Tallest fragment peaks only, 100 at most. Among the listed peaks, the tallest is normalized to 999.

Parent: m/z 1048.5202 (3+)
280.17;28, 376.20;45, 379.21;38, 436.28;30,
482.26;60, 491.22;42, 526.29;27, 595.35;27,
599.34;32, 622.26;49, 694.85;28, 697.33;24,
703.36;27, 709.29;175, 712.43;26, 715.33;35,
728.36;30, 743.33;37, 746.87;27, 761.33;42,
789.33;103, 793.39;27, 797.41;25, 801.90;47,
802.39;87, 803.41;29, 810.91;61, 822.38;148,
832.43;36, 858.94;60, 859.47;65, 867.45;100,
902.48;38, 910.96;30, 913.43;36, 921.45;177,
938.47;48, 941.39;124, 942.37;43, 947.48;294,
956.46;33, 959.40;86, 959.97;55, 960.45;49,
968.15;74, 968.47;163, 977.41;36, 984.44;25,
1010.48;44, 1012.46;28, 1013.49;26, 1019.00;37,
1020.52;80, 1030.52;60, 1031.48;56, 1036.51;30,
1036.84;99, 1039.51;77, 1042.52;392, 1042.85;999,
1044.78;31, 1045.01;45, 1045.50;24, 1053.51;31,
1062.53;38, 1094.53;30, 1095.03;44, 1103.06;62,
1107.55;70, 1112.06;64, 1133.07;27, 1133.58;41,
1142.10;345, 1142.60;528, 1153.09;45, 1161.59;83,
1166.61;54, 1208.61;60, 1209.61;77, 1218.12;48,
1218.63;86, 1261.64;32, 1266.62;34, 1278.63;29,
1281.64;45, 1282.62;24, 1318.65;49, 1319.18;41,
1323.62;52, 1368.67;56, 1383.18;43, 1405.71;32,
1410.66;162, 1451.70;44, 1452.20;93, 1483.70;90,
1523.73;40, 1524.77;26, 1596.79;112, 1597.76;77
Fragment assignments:
376.20: y3 +NSR
491.22: y4 +D
622.26: y5 +M
709.29: y6 +S
822.38: y7 +L
921.45: y8 +V
1020.52: y9 +V
1107.55: y10 +S
1208.61: y11 +T
1323.62: y12 +D
1410.66: y13 +S
1523.73: y14 +I
1133.07: y20²⁺
1318.65: y23²⁺ +EEI
1383.18: y24²⁺ +E
1451.70: y25²⁺ +H
379.21: b3 +QIH
1405.71: b11
703.36: b11²⁺
746.87: b12²⁺ +S
810.91: b13²⁺ +Q
867.45: b14²⁺ +I
910.96: b15²⁺ +S
968.47: b16²⁺ +D
1019.00: b17²⁺ +T
1062.53: b18²⁺ +S
1112.06: b19²⁺ +V
1161.59: b20²⁺ +V
1218.12: b21²⁺ +L
1261.64: b22²⁺ +S
697.33: y13-NH3²⁺
694.85: b11-NH3²⁺
801.90: b13-H2O²⁺
802.39: b13-NH3²⁺
858.94: b14-NH3²⁺
959.97: b16-NH3²⁺
1010.48: b17-NH3²⁺
1053.51: b18-H2O²⁺
1103.06: b19-H2O²⁺
1153.09: b20-NH3²⁺
1209.61: b21-NH3²⁺
1042.52: prec-H2O³⁺
1042.85: prec-NH3³⁺
1133.58: y20²⁺ isotope
1218.63: b21²⁺ isotope
1452.20: y25²⁺ isotope
Suggested sequence: QIHEEEIRELQSQISDTSVVLSMDNSR [very strong]
PTMs: none | Elemental formula: C129H215N39O50S | Cleavages seen: 18 of 26 | Protein: Keratin, type II cytoskeletal 8 (Krt8, P11679) | Order not shown by the fragments: Q1-I2, E5-I7, R8-Q11, N25-R27

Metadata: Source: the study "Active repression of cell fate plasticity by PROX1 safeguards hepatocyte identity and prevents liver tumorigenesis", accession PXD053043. Sample from Mus musculus. Sample conditions: strain: C57BL/6N; extract: nuclear lysate immunoprecipitation. Proteolysis was carried out with trypsin. Precursors were fragmented using HCD; instrument: Orbitrap Exploris 480.